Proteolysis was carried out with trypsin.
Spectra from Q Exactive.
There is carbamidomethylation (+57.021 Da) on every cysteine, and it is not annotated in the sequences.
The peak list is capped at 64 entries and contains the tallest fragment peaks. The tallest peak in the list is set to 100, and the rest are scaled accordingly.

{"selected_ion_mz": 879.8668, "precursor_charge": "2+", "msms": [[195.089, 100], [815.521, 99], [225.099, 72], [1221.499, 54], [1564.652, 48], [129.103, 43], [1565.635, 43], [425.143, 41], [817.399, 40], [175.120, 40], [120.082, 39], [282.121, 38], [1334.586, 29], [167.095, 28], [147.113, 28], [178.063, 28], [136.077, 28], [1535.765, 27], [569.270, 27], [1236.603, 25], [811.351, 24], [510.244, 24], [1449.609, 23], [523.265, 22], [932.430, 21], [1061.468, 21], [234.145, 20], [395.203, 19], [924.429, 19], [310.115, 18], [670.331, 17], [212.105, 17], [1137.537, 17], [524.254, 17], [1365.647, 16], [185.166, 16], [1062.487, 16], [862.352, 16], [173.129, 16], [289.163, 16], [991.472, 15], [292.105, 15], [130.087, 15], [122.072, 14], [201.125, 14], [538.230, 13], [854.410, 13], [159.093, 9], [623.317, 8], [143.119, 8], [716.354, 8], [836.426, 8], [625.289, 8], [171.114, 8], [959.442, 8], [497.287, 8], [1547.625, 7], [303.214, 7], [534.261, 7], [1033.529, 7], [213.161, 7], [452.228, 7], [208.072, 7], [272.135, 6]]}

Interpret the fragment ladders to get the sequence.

The 2+ precursor at m/z 879.8668 corresponds to a neutral mass of 1757.719 Da.

y series, C-terminal end first, starting from the mass of water plus a proton (19.018):
y1 175.120: +156.102 = R
y2 289.163: +114.043 = N
y3 452.228: +163.065 = Y
y4 523.265: +71.037 = A
y5 670.331: +147.066 = F
y6 817.399: +147.068 = F
y7 932.430: +115.031 = D
y8 1061.468: +129.038 = E
y9 1221.499: +160.031 = C(+57.02)
y10 1334.586: +113.087 = L/I
y11 1449.609: +115.023 = D
y12 1564.652: +115.043 = D
Final y -> MH+: 194.07 = a gap consistent with G + H

Series: b; read from: N-terminus; start: a proton (1.007):
b2 195.089: +194.082 = a gap consistent with G + H
b3 310.115: +115.026 = D
b4 425.143: +115.028 = D
b5 538.230: +113.087 = L/I

Sequence with mass gaps: [194.082]DDLCEDFFAYNR. L is written for L/I.

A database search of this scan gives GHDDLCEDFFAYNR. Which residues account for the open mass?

GH weighs 194.080, for the gap of 194.082.
Peptide mass: 1757.710 Da (calculated).

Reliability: very strong
Assigned peaks:
175.120 → y(1) +R
289.163 → y(2) +N
452.228 → y(3) +Y
523.265 → y(4) +A
670.331 → y(5) +F
817.399 → y(6) +F
932.430 → y(7) +D
1061.468 → y(8) +E
1221.499 → y(9) +C
1334.586 → y(10) +L
1449.609 → y(11) +D
1564.652 → y(12) +D
195.089 → b(2) +GH
310.115 → b(3) +D
425.143 → b(4) +D
538.230 → b(5) +L
272.135 → y(2)-NH3
1547.625 → y(12)-NH3
292.105 → b(3)-H2O
167.095 → a(2)
282.121 → a(3)
120.082 → imm(F)
136.077 → imm(Y)